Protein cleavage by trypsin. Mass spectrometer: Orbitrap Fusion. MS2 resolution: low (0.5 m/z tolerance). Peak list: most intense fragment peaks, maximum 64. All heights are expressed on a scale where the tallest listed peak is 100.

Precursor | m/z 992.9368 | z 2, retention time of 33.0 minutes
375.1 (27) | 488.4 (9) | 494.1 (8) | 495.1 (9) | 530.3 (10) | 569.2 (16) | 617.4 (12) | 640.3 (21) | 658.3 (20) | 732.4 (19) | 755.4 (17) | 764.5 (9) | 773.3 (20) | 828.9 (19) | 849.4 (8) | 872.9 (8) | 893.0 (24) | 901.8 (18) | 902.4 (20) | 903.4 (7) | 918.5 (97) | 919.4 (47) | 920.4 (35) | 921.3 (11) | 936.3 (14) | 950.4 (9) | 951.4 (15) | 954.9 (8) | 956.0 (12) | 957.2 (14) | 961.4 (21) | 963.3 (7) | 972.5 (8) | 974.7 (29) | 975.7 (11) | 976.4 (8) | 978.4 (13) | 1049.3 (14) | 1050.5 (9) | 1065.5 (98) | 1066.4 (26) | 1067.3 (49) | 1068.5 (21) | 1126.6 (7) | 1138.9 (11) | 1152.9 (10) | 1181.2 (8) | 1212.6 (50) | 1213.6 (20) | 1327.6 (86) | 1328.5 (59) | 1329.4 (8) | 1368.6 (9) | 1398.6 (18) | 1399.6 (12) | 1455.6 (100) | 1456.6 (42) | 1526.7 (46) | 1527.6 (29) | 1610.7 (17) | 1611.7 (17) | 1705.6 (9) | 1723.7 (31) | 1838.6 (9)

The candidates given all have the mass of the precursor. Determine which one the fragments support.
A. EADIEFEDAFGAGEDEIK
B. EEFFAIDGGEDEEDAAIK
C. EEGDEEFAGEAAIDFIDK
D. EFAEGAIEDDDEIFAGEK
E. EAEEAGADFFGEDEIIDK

Answer: E

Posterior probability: 99%
Interpreted peaks:
375.1  y(3)
488.4  y(4)
530.3  b(5)
569.2  b(6)-H2O
617.4  y(5)
640.3  b(7)-H2O
658.3  b(7)
732.4  y(6)
755.4  b(8)-H2O
773.3  b(8)
893.0  y(16)++
902.4  b(9)-H2O
903.4  b(9)-H2O M+1
918.5  y(8)
919.4  y(8) M+1
1049.3  b(10)-H2O
1065.5  y(9)
1066.4  y(9) M+1
1067.3  b(10)
1068.5  b(10) M+1
1212.6  y(10)
1213.6  y(10) M+1
1327.6  y(11)
1328.5  y(11) M+1
1368.6  b(13)
1398.6  y(12)
1399.6  y(12) M+1
1455.6  y(13)
1456.6  y(13) M+1
1526.7  y(14)
1527.6  y(14) M+1
1610.7  b(15)
1611.7  b(15) M+1
1705.6  b(16)-H2O
1723.7  b(16)